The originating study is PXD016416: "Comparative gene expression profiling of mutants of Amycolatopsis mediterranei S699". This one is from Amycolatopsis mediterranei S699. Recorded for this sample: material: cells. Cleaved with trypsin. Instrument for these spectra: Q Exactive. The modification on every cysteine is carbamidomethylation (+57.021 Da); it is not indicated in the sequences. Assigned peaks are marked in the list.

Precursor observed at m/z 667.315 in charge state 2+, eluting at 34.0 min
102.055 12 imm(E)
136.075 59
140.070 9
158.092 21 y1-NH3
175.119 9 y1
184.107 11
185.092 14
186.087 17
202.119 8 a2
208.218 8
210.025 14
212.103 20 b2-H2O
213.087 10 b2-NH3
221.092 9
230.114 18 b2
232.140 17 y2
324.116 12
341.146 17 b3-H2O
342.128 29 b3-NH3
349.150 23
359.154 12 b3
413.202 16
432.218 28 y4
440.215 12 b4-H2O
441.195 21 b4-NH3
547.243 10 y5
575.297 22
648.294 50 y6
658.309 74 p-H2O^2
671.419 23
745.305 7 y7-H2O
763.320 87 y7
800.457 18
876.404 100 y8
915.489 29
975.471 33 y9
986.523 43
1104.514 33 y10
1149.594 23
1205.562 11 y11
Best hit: QTEVLDTDAEGR (confidence 99%)
Mods: none | Chemical formula: C53H88N16O24 | Explained intensity: 65% | Bonds covered: 10 of 11 | Protein match: Cyclase/dehydrase (RAM_12450, A0A9R0U7X6) | Organism: Amycolatopsis mediterranei | Measured neutral mass: 1332.615 Da | Residues the ladder does not order: A9-E10
Probable second peptide in the scan: NAYADEGPTLKR (2+), giving b2 186.087 | b3 349.150 | y6 671.419 | y7 800.457 | y8 915.489 | y9 986.523 | y10 1149.594